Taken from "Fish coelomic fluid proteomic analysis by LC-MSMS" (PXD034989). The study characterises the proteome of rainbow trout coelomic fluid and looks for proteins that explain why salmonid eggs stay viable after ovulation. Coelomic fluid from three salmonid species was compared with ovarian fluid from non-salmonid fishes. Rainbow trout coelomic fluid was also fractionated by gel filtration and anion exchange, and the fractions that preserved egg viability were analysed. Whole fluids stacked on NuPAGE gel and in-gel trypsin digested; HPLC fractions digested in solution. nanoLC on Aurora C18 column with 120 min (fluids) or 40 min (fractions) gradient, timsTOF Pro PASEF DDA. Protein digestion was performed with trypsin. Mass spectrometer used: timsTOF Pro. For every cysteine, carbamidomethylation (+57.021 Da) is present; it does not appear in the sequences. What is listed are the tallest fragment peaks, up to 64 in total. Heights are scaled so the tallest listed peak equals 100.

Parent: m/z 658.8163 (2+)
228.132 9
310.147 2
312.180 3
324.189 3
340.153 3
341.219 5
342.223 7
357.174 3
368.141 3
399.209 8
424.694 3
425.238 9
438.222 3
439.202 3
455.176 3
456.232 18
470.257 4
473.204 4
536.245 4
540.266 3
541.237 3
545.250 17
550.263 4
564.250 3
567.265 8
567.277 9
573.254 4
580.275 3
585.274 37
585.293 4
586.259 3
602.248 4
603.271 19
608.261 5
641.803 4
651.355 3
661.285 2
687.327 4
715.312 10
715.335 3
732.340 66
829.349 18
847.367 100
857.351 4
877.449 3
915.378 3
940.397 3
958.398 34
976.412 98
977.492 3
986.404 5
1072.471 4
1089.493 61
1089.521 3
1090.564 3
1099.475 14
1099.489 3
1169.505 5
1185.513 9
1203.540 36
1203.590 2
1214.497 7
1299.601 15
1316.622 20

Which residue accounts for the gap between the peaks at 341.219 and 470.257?
The distance between the peaks is 129.038, which fits the residue mass of glutamate (E), 129.043.

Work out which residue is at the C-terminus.
Arginine (R).

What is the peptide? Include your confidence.
INLEDFEGSHR, probability 0.99

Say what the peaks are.
b(2) = 228.132; y(2) = 312.180; b(3)-NH3 = 324.189; b(3) = 341.219; int NLE = 357.174; y(3) = 399.209; y(4)-H2O = 438.222; y(4)-NH3 = 439.202; y(4) = 456.232; b(4) = 470.257; y(9)-H2O 2+ = 536.245; y(9) 2+ = 545.250; y(5)-H2O = 567.265; b(5)-H2O = 567.277; y(5) = 585.274; b(5) = 585.293; y(6)-NH3 = 715.312; b(6)-NH3 = 715.335; y(6) = 732.340; y(7)-H2O = 829.349; y(7) = 847.367; y(8)-H2O = 958.398; y(8) = 976.412; y(9)-NH3 = 1072.471; y(9) = 1089.493; y(10)-H2O = 1185.513; y(10) = 1203.540; p = 1316.622